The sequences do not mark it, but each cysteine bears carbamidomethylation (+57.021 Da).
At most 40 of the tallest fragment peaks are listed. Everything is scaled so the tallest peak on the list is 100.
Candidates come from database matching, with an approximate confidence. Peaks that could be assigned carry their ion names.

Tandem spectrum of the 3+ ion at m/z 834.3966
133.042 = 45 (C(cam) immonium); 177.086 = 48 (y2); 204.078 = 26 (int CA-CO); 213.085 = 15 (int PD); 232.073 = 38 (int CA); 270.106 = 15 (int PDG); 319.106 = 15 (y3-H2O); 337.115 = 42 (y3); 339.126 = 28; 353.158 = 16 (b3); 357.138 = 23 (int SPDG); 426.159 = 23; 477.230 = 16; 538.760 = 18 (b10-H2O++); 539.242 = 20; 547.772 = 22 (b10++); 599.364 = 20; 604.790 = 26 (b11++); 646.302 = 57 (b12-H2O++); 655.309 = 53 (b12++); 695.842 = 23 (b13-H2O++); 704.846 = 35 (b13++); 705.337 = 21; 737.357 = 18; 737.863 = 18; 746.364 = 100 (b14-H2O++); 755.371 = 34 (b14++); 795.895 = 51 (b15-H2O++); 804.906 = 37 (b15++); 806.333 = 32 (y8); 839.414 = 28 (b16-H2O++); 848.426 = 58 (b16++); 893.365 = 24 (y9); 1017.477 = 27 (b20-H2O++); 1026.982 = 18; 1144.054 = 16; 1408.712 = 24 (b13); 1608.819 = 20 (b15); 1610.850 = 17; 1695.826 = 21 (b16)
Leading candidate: TNHIGHTGYLNTVTVSPDGSLCAS (high)
Elemental formula: C105H165N31O38S; Calculated mass: 2500.1653 Da; Bond coverage: 10 of 23; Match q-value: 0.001; Order not shown by the fragments: T1-H3, I4-L10, P17-L21, A23-S24

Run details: Digestion protease: trypsin. Recorded with HCD fragmentation (instrument: Orbitrap Exploris 480).